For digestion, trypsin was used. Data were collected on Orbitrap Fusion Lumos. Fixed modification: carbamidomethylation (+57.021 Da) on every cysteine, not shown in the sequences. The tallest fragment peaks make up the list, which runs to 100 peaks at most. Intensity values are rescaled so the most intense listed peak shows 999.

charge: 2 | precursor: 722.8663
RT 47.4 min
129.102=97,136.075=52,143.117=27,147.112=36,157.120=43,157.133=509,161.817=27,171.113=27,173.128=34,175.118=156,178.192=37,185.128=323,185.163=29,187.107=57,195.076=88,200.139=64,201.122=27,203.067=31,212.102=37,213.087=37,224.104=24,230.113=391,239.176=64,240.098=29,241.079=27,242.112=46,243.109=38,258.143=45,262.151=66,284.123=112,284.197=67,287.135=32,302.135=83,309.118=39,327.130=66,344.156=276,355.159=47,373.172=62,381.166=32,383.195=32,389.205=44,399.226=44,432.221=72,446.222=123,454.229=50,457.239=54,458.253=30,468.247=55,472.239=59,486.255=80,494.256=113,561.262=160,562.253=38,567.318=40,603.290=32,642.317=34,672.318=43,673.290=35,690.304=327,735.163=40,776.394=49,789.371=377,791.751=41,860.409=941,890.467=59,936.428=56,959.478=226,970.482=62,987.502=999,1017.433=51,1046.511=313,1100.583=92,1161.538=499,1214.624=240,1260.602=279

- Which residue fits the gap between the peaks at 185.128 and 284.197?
  The separation is 99.069, consistent with valine (V) at residue mass 99.068.

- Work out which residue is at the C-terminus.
  Arginine, i.e. R.

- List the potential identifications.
  AIVDSVAVEEQER (99%)

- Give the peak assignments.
  143.117: int. VA-CO, 157.133: a2, 171.113: int. VA, 175.118: y1, 185.128: b2, 187.107: int. SV, 203.067: int. DS, 258.143: int. SVA, 284.123: int. VDS-H2O, 284.197: b3, 287.135: y2-NH3, 302.135: int. VDS, 373.172: int. DSVA, 399.226: b4, 432.221: y3, 468.247: b5-H2O, 486.255: b5, 561.262: y4, 567.318: b6-H2O, 690.304: y5, 789.371: y6, 860.409: y7, 959.478: y8, 1046.511: y9, 1161.538: y10, 1260.602: y11

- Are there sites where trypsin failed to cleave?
  There are none.